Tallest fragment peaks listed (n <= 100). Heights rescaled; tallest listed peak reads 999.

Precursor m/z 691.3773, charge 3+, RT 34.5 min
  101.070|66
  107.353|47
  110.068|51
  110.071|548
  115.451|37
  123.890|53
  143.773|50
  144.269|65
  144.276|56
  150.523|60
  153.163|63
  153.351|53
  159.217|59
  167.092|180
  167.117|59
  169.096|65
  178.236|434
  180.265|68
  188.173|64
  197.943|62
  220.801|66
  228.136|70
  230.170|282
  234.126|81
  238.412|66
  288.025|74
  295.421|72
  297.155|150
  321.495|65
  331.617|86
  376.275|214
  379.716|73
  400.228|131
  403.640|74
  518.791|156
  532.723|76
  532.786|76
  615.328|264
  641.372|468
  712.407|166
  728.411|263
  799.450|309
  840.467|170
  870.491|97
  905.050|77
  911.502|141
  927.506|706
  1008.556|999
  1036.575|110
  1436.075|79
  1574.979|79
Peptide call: (tmt)-EANALAAGHPAQAPAINAR - 0.99
Modified residues: a TMT 6/10/11-plex tag on the N-terminus
Formula: C86[13C]4H147N28[15N]O27
Calculated monoisotopic mass: 2071.1126 Da
Explained intensity: 61%
Source protein: Spectrin beta chain (SPTBN2, A0ABI8ASC8)
Taxon: Felis catus
Precursor neutral mass: 2071.110 Da
Order not fixed by the main ion series: E1-A4, P14-R19
Annotated peaks:
- 101.07: immonium Q
- 110.07: immonium H
- 169.10: int(PA)
- 230.17: tag ion
- 297.16: int(PAQ)
- 532.79: b9++
- 615.33: b4
- 641.37: y6
- 712.41: y7
- 728.41: b5
- 799.45: b6
- 840.47: y8
- 870.49: b7
- 911.50: y9
- 927.51: b8
- 1008.56: y10

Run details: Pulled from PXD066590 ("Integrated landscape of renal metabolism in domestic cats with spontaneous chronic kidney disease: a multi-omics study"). Source organism: Felis catus. Protease: trypsin. Acquired on Orbitrap Fusion Lumos.